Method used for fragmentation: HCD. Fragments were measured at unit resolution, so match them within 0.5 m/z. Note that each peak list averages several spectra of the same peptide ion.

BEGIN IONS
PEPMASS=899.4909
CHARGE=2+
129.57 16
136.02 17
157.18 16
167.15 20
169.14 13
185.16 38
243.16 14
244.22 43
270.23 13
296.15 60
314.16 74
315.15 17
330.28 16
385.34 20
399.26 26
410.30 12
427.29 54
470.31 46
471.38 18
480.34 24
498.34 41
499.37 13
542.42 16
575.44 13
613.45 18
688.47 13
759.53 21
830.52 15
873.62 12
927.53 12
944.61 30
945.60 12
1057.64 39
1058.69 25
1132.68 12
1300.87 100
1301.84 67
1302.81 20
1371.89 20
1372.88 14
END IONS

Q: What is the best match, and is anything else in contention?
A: PSELAPATSAFLAANIPK 99%

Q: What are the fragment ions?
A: a2 at 157.18 | b2-H2O at 167.15 | b2 at 185.16 | y2 at 244.22 | b3-H2O at 296.15 | b3 at 314.16 | a4 at 399.26 | b4-NH3 at 410.30 | b4 at 427.29 | a5 at 470.31 | y4 at 471.38 | b5-H2O at 480.34 | b5 at 498.34 | b5 13C at 499.37 | y5 at 542.42 | y6 at 613.45 | y8 at 873.62 | y9-NH3 at 927.53 | y9 at 944.61 | y9 13C at 945.60 | y11 at 1132.68 | y13 at 1300.87 | y13 13C at 1301.84 | y14 at 1371.89 | y14 13C at 1372.88

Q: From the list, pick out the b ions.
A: b2, b3, b4 and b5.

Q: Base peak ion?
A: That's y13 at m/z 1300.87, in other words the last 13 residues (PATSAFLAANIPK), charge 1+.

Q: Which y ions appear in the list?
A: y2, y4, y5, y6, y8, y9, y11, y13 and y14.